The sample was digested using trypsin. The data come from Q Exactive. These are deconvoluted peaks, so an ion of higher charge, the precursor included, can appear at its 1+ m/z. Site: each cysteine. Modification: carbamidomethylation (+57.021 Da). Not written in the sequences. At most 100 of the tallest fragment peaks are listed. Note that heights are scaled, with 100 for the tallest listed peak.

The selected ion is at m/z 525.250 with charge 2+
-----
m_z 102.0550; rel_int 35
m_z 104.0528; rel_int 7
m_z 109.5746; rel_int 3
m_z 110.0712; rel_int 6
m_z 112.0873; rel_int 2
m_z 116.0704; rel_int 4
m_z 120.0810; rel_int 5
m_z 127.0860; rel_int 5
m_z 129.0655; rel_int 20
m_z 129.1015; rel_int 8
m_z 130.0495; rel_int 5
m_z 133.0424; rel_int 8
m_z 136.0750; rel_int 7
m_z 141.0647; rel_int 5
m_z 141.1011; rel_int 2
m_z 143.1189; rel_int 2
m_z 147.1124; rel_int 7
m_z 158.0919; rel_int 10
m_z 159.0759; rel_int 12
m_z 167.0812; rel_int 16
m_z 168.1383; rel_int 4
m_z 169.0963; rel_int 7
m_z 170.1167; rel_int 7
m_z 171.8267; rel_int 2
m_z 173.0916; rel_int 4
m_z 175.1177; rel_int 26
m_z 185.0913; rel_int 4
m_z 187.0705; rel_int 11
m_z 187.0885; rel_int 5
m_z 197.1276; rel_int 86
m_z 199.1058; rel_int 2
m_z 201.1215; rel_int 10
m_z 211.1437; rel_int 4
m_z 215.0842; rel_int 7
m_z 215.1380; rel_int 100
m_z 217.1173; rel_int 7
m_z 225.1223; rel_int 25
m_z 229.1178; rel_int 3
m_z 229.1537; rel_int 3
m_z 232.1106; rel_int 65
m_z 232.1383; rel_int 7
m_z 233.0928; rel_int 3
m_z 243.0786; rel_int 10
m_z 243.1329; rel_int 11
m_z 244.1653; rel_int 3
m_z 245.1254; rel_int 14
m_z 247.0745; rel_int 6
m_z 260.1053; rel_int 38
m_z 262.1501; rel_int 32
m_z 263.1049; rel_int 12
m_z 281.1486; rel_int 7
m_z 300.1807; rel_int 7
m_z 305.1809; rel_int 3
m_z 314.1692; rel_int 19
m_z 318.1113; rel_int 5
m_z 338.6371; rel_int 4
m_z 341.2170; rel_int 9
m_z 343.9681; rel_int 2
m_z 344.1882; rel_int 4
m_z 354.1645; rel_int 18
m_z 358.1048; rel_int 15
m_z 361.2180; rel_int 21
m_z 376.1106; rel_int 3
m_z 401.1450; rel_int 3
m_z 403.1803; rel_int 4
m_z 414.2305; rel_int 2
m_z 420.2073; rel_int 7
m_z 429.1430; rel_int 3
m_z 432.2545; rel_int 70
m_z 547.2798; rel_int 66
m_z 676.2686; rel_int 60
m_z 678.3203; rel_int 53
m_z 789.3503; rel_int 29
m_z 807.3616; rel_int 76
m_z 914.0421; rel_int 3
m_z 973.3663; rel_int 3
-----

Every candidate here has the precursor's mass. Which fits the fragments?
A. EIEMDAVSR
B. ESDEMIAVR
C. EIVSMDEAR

The answer is A, EIEMDAVSR. Matched b and y fragment ions: 8 for A, 1 for B and 3 for C.

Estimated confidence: 99%
Peak identities: a1+ 102.06, imm M 104.05, imm R-NH3 112.09, y1-NH3+ 158.09, int DA-CO 159.08, y1+ 175.12, int DA 187.07, a2+ 215.14, b2-H2O+ 225.12, b2+ 243.13, y2-NH3+ 245.13, int MD 247.07, y2+ 262.15, int MDA 318.11, b3-H2O+ 354.16, y3+ 361.22, y4+ 432.25, y5+ 547.28, y6+ 678.32, y7-H2O+ 789.35, y7+ 807.36